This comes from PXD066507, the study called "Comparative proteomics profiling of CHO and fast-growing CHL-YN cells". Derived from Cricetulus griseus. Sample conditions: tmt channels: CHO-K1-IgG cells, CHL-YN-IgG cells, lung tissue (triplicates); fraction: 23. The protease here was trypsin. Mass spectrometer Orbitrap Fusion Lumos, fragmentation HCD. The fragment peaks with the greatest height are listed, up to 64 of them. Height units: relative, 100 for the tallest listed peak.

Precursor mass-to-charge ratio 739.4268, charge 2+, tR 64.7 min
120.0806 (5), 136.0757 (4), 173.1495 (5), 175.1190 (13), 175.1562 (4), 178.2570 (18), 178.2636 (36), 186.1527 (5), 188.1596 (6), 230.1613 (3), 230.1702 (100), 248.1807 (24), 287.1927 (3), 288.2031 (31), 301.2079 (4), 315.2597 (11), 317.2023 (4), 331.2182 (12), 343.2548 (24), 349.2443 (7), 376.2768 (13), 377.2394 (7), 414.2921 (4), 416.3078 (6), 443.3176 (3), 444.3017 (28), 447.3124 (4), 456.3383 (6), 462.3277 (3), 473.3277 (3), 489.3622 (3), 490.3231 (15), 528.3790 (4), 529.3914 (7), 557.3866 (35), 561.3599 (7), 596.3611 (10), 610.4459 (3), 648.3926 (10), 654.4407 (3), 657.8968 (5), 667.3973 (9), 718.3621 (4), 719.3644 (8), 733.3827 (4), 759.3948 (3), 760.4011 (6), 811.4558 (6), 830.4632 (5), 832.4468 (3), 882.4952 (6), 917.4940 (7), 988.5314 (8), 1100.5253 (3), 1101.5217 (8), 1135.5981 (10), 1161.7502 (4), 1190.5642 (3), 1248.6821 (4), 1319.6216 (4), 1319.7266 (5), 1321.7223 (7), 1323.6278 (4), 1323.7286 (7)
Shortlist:
1. [TMT6plex]-LFASYAGK[TMT6plex]Y | 99%
Modified residues: a TMT 6/10/11-plex tag on the N-terminus and a TMT 6/10/11-plex tag on K8
Molecular formula: C66[13C]8H110N12[15N]2O17
Mass error: +0.5 ppm
Cleavages seen: 6 of 8
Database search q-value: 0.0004
Measured neutral mass: 1476.839 Da
Stretches of unproven order: G7-Y9
Peak labels:
| m/z | ion |
|---|---|
| 230.1702 | cleaved tag |
| 343.2548 | b1 |
| 490.3231 | b2 |
| 315.2597 | a1 |
| 1135.5981 | y8 |
| 648.3926 | b4 |
| 596.3611 | y3 |
| 667.3973 | y4 |
| 988.5314 | y7 |
| 561.3599 | b3 |
| 917.4940 | y6 |
| 811.4558 | b5 |
| 882.4952 | b6 |
| 120.0806 | immonium F |
| 830.4632 | y5 |
| 136.0757 | immonium Y |
| 462.3277 | a2 |